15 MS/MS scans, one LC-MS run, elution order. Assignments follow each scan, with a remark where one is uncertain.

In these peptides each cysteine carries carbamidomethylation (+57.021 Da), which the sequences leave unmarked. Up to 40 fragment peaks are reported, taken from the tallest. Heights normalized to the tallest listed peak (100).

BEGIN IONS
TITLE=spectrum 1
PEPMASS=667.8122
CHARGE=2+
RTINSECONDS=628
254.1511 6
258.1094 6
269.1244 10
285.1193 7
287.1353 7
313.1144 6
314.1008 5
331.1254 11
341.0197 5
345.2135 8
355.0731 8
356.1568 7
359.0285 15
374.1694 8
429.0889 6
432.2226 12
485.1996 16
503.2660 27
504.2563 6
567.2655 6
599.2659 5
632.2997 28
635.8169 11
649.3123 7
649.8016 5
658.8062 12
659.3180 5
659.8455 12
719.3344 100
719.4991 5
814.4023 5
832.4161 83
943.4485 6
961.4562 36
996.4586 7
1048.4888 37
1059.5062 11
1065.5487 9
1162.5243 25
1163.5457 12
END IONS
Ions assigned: {"432.22": "y(3)", "503.27": "y(4)", "632.30": "y(5)", "719.33": "y(6)", "832.42": "y(7)", "961.46": "y(8)", "1048.49": "y(9)", "1162.52": "y(10)", "287.14": "b(3)", "374.17": "b(4)", "1059.51": "b(10)", "258.11": "y(2)-H2O", "814.40": "y(7)-H2O", "943.45": "y(8)-H2O", "269.12": "b(3)-H2O", "356.16": "b(4)-H2O", "485.20": "b(5)-H2O", "599.27": "b(6)-NH3", "658.81": "precursor-H2O^2", "313.11": "int. NSE-H2O", "331.13": "int. NSE"}
Likeliest peptide: ATNSELSEARQE
Confidence: 0.99
Not ruled out: -

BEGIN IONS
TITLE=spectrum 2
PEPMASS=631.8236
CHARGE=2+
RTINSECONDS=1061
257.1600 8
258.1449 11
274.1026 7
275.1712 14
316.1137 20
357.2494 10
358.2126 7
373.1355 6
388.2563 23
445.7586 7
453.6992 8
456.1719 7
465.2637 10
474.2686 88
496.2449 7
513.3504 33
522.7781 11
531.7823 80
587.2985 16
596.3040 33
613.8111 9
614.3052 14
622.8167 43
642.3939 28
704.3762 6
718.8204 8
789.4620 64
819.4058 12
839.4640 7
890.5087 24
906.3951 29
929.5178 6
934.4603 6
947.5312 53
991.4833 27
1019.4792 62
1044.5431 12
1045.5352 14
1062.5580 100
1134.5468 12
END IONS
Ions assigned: {"357.25": "y(3)", "513.35": "y(4)", "642.39": "y(5)", "789.46": "y(6)", "890.51": "y(7)", "445.76": "y(7)^2", "947.53": "y(8)", "474.27": "y(8)^2", "1062.56": "y(9)", "531.78": "y(9)^2", "596.30": "y(10)^2", "316.11": "b(3)", "373.14": "b(4)", "906.40": "b(8)", "453.70": "b(8)^2", "1019.48": "b(9)", "929.52": "y(8)-H2O", "465.26": "y(8)-H2O^2", "1044.54": "y(9)-H2O", "1045.54": "y(9)-NH3", "522.78": "y(9)-H2O^2", "587.30": "y(10)-H2O^2", "456.17": "b(5)-H2O", "991.48": "a(9)", "622.82": "precursor-H2O^2", "274.10": "int. DGT"}
Likeliest peptide: AEDGTFERLPK
Confidence: 0.99
Not ruled out: -

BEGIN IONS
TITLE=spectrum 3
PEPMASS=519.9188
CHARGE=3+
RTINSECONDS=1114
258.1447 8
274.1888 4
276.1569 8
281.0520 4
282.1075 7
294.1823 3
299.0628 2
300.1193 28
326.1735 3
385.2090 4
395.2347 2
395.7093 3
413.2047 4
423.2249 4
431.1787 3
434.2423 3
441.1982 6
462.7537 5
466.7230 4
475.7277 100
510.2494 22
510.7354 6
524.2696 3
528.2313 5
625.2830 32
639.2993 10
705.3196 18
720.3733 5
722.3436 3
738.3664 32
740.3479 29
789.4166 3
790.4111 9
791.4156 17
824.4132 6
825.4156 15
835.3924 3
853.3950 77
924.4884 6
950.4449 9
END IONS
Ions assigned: {"294.18": "y(2)", "395.23": "y(3)", "524.27": "y(4)", "639.30": "y(5)", "740.35": "y(6)", "705.32": "b(6)", "722.34": "y(6)-H2O", "950.44": "y(8)-H2O", "475.73": "y(8)-H2O^2"}
Likeliest peptide: GKEFQDITN[Deamidated]ETFK
Confidence: 0.99
Not ruled out: -

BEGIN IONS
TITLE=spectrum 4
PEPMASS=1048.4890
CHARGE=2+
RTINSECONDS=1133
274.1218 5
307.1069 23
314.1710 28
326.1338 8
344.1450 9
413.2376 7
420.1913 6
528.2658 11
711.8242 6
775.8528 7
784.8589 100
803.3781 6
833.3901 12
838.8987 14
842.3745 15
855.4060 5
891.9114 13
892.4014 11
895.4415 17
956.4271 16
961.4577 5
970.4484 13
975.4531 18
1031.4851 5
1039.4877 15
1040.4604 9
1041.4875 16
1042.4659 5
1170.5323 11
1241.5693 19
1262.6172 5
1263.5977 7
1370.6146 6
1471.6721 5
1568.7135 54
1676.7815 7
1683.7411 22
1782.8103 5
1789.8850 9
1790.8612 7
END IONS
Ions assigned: {"307.11": "y(2)", "420.19": "y(3)", "833.39": "y(7)", "970.45": "y(8)", "1041.49": "y(9)", "1170.53": "y(10)", "1241.57": "y(11)", "1370.61": "y(12)", "1471.67": "y(13)", "1568.71": "y(14)", "784.86": "y(14)^2", "1683.74": "y(15)", "842.37": "y(15)^2", "1782.81": "y(16)", "891.91": "y(16)^2", "956.43": "y(17)^2", "314.17": "b(3)", "413.24": "b(4)", "528.27": "b(5)", "855.41": "b(8)", "1263.60": "b(12)", "803.38": "b(15)^2", "1676.78": "b(16)", "838.90": "b(16)^2", "1789.89": "b(17)", "895.44": "b(17)^2", "975.45": "b(18)^2", "775.85": "y(14)-H2O^2", "1039.49": "precursor-H2O^2", "274.12": "int. LC", "326.13": "int. EVD-H2O", "344.15": "int. EVD"}
Likeliest peptide: AIEVDPTEAEAHRDAALCQ
Confidence: 0.99
Not ruled out: -

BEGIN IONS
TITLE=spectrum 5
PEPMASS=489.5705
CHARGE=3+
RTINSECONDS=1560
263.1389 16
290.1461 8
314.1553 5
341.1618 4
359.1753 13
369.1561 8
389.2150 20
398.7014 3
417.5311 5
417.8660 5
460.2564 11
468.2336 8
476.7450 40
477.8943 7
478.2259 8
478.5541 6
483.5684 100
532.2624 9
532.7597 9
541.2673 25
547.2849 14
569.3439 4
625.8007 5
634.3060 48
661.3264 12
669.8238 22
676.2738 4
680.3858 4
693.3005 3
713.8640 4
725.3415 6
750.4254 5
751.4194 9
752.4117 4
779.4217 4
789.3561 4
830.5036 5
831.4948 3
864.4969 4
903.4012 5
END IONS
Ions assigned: {"290.15": "y(2)", "389.22": "y(3)", "460.26": "y(4)", "547.28": "y(5)", "661.33": "y(6)", "541.27": "y(10)^2", "634.31": "y(11)^2", "669.82": "y(12)^2", "693.30": "b(6)", "532.26": "y(10)-H2O^2", "369.16": "b(3)-NH3", "676.27": "b(6)-NH3", "789.36": "b(7)-NH3", "903.40": "b(8)-NH3", "483.57": "precursor-H2O^3", "532.76": "y(10)-H2O^2+i"}
Likeliest peptide: QAWEGVLNSAVDR plus a sodium ion in place of a proton (+21.982 Da), site not determined
Confidence: 0.90
Not ruled out: -

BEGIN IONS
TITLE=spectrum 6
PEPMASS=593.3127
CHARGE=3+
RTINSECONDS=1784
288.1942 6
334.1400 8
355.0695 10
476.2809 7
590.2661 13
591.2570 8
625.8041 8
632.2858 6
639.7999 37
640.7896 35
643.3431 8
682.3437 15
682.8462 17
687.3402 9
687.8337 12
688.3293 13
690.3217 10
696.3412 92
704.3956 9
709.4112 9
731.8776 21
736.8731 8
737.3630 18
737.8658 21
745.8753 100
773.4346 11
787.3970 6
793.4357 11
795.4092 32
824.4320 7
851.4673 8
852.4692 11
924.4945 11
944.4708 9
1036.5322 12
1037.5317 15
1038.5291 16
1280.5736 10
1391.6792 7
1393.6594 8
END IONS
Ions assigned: {"288.19": "y(3)", "793.44": "y(8)", "1036.53": "y(10)", "643.34": "b(6)", "590.27": "b(11)^2", "639.80": "b(12)^2", "1391.68": "b(13)", "696.34": "b(13)^2", "745.88": "b(14)^2", "795.41": "b(15)^2", "687.34": "b(13)-H2O^2", "687.83": "b(13)-NH3^2", "736.87": "b(14)-H2O^2", "737.36": "b(14)-NH3^2", "688.33": "b(13)-NH3^2+i", "737.87": "b(14)-NH3^2+i", "1037.53": "y(10)+i", "1038.53": "y(10)+2i"}
Likeliest peptide: VKEAQSVNEGDVLVVLG + a sodium ion in place of a proton (+21.982 Da) (site open)
Confidence: 0.90
Not ruled out: -

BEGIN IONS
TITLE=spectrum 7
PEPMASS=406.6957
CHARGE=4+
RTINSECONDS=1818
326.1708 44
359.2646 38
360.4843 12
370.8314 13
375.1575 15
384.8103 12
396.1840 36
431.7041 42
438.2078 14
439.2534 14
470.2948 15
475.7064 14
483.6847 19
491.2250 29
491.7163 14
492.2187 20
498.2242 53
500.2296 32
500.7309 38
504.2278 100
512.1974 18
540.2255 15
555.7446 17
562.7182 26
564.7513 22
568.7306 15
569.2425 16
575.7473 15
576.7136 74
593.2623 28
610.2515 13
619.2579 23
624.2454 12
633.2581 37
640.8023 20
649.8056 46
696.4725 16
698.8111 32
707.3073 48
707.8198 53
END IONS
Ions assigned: {"359.26": "y(3)", "500.23": "y(9)^2", "564.75": "y(10)^2", "593.26": "y(11)^2", "649.81": "y(12)^2", "707.31": "y(13)^2", "326.17": "b(3)", "439.25": "b(4)", "470.29": "y(4)-H2O", "491.23": "y(9)-H2O^2", "491.72": "y(9)-NH3^2", "555.74": "y(10)-H2O^2", "640.80": "y(12)-H2O^2", "698.81": "y(13)-NH3^2", "500.73": "y(9)^2+i"}
Likeliest peptide: LPDLGEGVMEGELVK with a calcium ion in place of two protons (+37.947 Da); the site is not settled
Confidence: 0.40
Not ruled out: none of these (confidence 0.60)

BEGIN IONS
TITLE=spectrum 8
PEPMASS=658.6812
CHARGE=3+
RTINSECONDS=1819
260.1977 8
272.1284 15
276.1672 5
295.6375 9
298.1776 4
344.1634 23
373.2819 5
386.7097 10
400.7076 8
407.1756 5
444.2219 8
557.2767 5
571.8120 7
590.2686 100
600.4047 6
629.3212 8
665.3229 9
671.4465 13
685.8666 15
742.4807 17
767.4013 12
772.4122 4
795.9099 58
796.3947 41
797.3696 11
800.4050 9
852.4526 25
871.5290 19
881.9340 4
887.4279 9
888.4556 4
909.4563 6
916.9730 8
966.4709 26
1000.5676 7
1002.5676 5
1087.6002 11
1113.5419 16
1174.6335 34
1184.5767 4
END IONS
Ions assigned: {"260.20": "y(2)", "373.28": "y(3)", "600.40": "y(5)", "671.45": "y(6)", "742.48": "y(7)", "871.53": "y(8)", "1000.57": "y(9)", "1087.60": "y(10)", "1174.63": "y(11)", "909.46": "y(17)^2", "590.27": "b(5)", "295.64": "b(5)^2", "344.16": "b(6)^2", "800.41": "b(7)", "400.71": "b(7)^2", "887.43": "b(8)", "444.22": "b(8)^2", "772.41": "a(7)", "298.18": "int. PLS"}
Likeliest peptide: RN[Deamidated]GFNPLSSEEAANILIK
Confidence: 0.80
Not ruled out: RNGFN[Deamidated]PLSSEEAANILIK (confidence 0.15)
The fragments leave the site open.

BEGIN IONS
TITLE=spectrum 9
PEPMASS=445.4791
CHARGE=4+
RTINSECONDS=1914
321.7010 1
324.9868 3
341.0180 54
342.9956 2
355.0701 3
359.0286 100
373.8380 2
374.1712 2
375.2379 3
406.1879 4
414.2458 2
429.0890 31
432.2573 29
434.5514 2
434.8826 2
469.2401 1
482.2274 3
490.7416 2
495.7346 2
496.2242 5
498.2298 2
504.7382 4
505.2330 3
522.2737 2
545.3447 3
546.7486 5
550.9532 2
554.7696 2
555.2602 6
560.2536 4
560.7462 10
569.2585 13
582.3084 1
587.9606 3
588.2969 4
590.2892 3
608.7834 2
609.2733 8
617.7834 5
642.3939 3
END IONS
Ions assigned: {"375.24": "y(3)", "432.26": "y(4)", "545.34": "y(5)", "642.39": "y(6)", "321.70": "y(6)^2", "498.23": "y(9)^2", "554.77": "y(10)^2", "590.29": "y(11)^2", "374.17": "b(4)", "414.25": "y(4)-H2O", "469.24": "b(5)-H2O"}
Likeliest peptide: QSGTLLALGEEPIGSLR plus a calcium ion in place of two protons (+37.947 Da), site not determined
Confidence: 0.40
Not ruled out: none of these (confidence 0.60)

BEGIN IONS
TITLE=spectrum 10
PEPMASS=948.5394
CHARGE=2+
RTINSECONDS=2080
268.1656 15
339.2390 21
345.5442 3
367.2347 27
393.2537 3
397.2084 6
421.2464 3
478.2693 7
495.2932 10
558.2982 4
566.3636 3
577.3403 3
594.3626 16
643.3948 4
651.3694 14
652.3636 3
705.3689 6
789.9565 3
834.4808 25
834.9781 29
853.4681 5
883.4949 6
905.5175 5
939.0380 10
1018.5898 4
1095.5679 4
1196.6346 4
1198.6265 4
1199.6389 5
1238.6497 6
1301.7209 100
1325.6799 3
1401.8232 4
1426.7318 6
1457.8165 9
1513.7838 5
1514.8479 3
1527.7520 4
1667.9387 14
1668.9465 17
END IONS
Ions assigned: {"643.39": "y(7)", "905.52": "y(9)", "1018.59": "y(10)", "1301.72": "y(13)", "651.37": "y(13)^2", "1457.82": "y(15)", "1667.94": "y(17)", "834.48": "y(17)^2", "495.29": "b(5)", "594.36": "b(6)", "421.25": "b(4)-NH3", "478.27": "b(5)-NH3", "577.34": "b(6)-NH3", "566.36": "a(6)", "939.04": "precursor-H2O^2", "268.17": "int. PIG", "367.23": "int. VPIG", "397.21": "int. PGEL", "834.98": "y(17)^2+i", "1668.95": "y(17)+i"}
Likeliest peptide: QVPIGVPGELYVGGVALAR with an M+1 precursor
Confidence: 0.90
Not ruled out: -

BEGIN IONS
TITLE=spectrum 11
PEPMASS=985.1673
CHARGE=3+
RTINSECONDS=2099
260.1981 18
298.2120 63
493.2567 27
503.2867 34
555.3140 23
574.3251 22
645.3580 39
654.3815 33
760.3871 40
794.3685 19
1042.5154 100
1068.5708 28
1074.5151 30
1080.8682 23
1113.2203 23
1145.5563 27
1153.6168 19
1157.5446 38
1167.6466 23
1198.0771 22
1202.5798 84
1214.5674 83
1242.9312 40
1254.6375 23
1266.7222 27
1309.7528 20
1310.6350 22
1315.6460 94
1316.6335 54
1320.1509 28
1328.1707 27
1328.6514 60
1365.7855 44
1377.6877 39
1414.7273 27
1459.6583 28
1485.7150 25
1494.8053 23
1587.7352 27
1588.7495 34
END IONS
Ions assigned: {"260.20": "y(2)", "503.29": "y(4)", "574.33": "y(5)", "645.36": "y(6)", "760.39": "y(7)", "493.26": "y(9)^2", "1042.52": "y(10)", "1157.54": "y(11)", "1214.57": "y(12)", "1459.66": "y(15)", "1587.74": "y(17)", "794.37": "y(17)^2", "1198.08": "y(24)^2", "1254.64": "y(25)^2", "1328.17": "y(26)^2", "1377.69": "y(27)^2", "298.21": "b(3)", "1153.62": "b(10)", "1266.72": "b(11)", "1365.79": "b(12)", "1145.56": "b(23)-H2O^2", "1588.75": "y(17)+i"}
Likeliest peptide: VVVFIDEIHTLVGAGSTGDGPQDAANELK with an M+1 precursor
Confidence: 0.99
Not ruled out: -

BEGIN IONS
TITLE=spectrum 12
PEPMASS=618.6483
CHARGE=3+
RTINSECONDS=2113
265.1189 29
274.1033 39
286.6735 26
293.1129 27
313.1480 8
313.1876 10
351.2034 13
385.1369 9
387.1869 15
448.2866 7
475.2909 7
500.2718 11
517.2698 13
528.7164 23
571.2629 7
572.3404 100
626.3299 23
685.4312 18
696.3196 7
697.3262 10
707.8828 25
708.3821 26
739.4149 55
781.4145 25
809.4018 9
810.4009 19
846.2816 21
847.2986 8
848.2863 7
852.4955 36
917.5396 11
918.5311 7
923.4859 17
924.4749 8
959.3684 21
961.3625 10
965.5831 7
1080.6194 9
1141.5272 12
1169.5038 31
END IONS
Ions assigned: {"475.29": "y(5)", "572.34": "y(6)", "286.67": "y(6)^2", "685.43": "y(7)", "448.29": "y(9)^2", "707.88": "y(14)^2", "781.41": "y(15)^2", "293.11": "b(2)", "846.28": "b(7)", "959.37": "b(8)", "1169.50": "b(10)", "265.12": "a(2)", "313.15": "int. PGSA", "708.38": "y(14)^2+i"}
Likeliest peptide: YEFPGDDIPIIPGSALK and a sodium ion in place of a proton (+21.982 Da), position not fixed by the fragments
Confidence: 0.40
Not ruled out: none of these (confidence 0.60)

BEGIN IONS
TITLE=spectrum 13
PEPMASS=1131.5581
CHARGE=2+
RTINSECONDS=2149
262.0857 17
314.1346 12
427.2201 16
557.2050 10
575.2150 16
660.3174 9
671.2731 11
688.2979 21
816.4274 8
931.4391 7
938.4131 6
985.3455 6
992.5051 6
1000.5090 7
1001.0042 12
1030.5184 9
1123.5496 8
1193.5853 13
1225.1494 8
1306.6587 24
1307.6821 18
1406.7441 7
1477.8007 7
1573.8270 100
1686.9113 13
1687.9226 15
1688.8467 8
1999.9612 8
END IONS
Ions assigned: {"816.43": "y(7)", "931.44": "y(8)", "1030.52": "y(9)", "1193.59": "y(10)", "1306.66": "y(11)", "1573.83": "y(14)", "1686.91": "y(15)", "262.09": "b(2)", "575.22": "b(5)", "688.30": "b(6)", "557.21": "b(5)-H2O", "671.27": "b(6)-NH3", "314.13": "int. PSE", "427.22": "int. PSEL", "1687.92": "y(15)+i"}
Likeliest peptide: M[Oxidation]NPSELPAVLYVDDDALNLR with an M+1 precursor
Confidence: 0.90
Not ruled out: -

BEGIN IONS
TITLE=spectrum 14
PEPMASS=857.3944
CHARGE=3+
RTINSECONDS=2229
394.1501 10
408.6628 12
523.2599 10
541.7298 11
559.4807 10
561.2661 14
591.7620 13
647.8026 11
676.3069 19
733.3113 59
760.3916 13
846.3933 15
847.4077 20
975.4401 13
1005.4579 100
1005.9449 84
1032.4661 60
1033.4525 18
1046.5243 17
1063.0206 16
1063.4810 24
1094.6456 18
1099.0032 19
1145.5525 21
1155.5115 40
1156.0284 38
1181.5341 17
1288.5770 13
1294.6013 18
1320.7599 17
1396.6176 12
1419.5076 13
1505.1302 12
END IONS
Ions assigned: {"733.31": "y(7)", "846.39": "y(8)", "975.44": "y(9)", "1032.47": "y(10)", "1145.55": "y(11)", "1005.46": "y(19)^2", "1155.51": "y(22)^2", "561.27": "b(5)", "1294.60": "b(12)"}
Likeliest peptide: LFNADPDTDAVIMIGEIGGDAEER and a sodium ion in place of a proton (+21.982 Da), position not fixed by the fragments
Confidence: 0.40
Not ruled out: none of these (confidence 0.60)

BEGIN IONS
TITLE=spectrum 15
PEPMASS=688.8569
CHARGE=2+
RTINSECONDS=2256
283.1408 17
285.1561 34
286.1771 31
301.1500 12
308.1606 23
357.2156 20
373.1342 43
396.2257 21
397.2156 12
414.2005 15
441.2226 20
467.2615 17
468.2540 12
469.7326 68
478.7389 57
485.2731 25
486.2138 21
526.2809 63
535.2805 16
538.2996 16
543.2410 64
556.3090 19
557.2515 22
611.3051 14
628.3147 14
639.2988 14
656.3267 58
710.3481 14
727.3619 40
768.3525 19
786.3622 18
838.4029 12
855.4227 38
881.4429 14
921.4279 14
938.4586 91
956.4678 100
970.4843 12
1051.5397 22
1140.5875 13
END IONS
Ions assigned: {"308.16": "y(3)", "285.16": "b(3)", "414.20": "b(4)", "543.24": "b(5)", "656.33": "b(6)", "727.36": "b(7)", "855.42": "b(8)", "956.47": "b(9)", "1140.59": "b(11)", "639.30": "b(6)-NH3", "938.46": "b(9)-H2O", "1051.54": "b(10)-H2O", "283.14": "int. AQT-H2O", "286.18": "int. TLA", "301.15": "int. AQT", "357.22": "int. TLAA", "373.13": "int. NEE"}
Likeliest peptide: AVNEEIAQTLAAF
Confidence: 0.99
Not ruled out: -

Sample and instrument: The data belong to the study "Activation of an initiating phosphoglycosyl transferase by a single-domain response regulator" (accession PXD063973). Taxon: Myxococcus xanthus DK 1622. Experimental condition: strain: DK1622 background; material: cells. Digestion: trypsin. Instrument: Orbitrap Exploris 480, HCD.